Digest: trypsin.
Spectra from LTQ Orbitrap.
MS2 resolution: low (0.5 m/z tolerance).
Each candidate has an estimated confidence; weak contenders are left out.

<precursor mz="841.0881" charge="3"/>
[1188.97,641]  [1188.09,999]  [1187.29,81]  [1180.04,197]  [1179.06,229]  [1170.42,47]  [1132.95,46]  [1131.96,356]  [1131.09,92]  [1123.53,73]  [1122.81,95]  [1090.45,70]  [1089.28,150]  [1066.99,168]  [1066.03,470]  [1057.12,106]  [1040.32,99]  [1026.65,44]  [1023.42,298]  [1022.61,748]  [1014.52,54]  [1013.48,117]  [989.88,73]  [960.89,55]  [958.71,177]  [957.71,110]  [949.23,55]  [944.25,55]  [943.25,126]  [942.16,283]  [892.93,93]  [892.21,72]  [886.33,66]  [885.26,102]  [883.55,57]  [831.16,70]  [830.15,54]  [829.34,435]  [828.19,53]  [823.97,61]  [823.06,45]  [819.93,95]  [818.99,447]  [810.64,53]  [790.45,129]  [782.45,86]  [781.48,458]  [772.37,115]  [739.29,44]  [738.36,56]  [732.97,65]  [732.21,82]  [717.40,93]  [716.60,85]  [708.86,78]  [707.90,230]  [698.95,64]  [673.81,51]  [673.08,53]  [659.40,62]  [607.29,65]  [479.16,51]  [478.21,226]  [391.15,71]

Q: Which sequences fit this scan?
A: {"DLATQGNKVIFGTSFGFMESMLK": 0.99}

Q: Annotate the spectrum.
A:
y3 391.15
y4 478.21
y5 607.29
y6 738.36
y7 885.26
y8 942.16
y9 1089.28
b8 828.19
b10 1040.32
b11 1187.29
b14++ 716.60
b15++ 790.45
b16++ 818.99
b17++ 892.93
b18++ 957.71
b19++ 1022.61
b20++ 1066.03
b21++ 1131.96
b22++ 1188.09
y13-H2O++ 732.21
b15-H2O++ 781.48
b19-H2O++ 1013.48
b20-H2O++ 1057.12
b22-H2O++ 1179.06
b14-H2O++ or y19+++ 707.90
y4 isotope 479.16
y7 isotope 886.33
y8 isotope 943.25
y9 isotope 1090.45

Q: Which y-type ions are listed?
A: y3, y4, y5, y6, y7, y8 and y9.

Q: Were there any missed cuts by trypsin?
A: Missed sites: 1, after K8.